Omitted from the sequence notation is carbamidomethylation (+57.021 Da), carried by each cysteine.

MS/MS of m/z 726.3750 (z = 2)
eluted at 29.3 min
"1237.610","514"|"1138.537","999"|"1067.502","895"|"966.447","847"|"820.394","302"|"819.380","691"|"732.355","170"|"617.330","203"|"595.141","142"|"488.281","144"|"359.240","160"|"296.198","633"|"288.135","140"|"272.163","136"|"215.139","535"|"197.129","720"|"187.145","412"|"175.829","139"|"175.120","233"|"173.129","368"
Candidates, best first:
1. ITVATFSDEEAIR (confidence 0.99)
PTMs: none
Elemental formula: C63H102N16O23
Explained intensity: 87%
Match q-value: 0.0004
Residues whose order the peaks leave open: I1-T2, A11-I12
Peaks accounted for: 175.120 [y1], 187.145 [a2], 197.129 [b2-H2O], 215.139 [b2], 272.163 [internal TVA], 296.198 [b3-H2O], 359.240 [y3], 488.281 [y4], 617.330 [y5], 732.355 [y6], 819.380 [y7], 966.447 [y8], 1067.502 [y9], 1138.537 [y10], 1237.610 [y11]

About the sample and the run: Conditions of this sample: organism: Plasmodium falciparum; strain: NF54; extract: streptavidin pull-down of biotinylated proteins; method: nanoLC-MS/MS Orbitrap Exploris 480 DDA positive mode. Enzymatic digestion was performed using trypsin. Fragmentation was done with HCD.